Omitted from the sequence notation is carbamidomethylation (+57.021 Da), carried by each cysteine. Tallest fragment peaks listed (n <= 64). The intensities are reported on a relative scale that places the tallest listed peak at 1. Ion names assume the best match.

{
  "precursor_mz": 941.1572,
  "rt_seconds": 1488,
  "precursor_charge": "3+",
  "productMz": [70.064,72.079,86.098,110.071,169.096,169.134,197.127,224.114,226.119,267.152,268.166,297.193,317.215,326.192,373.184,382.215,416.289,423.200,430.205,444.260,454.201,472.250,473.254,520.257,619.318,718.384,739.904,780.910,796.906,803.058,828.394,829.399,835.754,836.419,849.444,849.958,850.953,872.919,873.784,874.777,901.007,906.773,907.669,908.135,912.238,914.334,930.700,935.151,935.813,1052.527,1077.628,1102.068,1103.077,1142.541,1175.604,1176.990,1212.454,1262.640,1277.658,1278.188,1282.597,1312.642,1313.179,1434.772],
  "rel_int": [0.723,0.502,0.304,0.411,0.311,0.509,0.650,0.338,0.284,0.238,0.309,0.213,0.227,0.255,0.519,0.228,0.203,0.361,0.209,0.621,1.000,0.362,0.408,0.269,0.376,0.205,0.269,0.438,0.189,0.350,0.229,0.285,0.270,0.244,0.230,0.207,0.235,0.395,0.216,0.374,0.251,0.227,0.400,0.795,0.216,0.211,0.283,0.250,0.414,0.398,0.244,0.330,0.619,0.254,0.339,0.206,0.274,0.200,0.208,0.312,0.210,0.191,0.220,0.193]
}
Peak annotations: y_3 = 317.215; y_4 = 416.289; y_10 = 1077.628; y_15^2 = 780.910; y_16^2 = 849.444; y_20^2 = 1052.527; y_21^2 = 1102.068; y_22^2 = 1175.604; y_24^2 = 1277.658; y_25^2 = 1313.179; y_26^3 = 908.135; b_2 = 197.127; b_3 = 268.166; b_5 = 472.250; b_6 = 619.318; b_7 = 718.384; b_16^2 = 829.399; b_17^2 = 872.919; a_2 = 169.134; a_5 = 444.260; precursor-H2O^3 = 935.151; int PAG = 226.119; int PAGF = 373.184; int AGFF = 423.200; imm P = 70.064; imm V = 72.079; imm L/I = 86.098; imm H = 110.071
Candidate sequences: {"VPAGFFVGSYVHGAMHSPSLHNLVLGK": "very likely, 90%"}
Mods: none
Molecular formula: C131H197N35O33S
Calculated mass: 2820.4534 Da
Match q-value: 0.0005
Neutral mass: 2820.450 Da
Order not shown by the fragments: G4-F5, G8-V11, G13-H16, P18-L23, L25-K27

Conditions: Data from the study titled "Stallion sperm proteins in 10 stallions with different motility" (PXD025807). This sample is of Equus caballus origin. Sample details: material: spermatozoa; method: reversed-phase UHPLC, positive ESI, Q-TOF, auto MS/MS, label-free. Digestion was done with trypsin. Fragmentation technique: CID.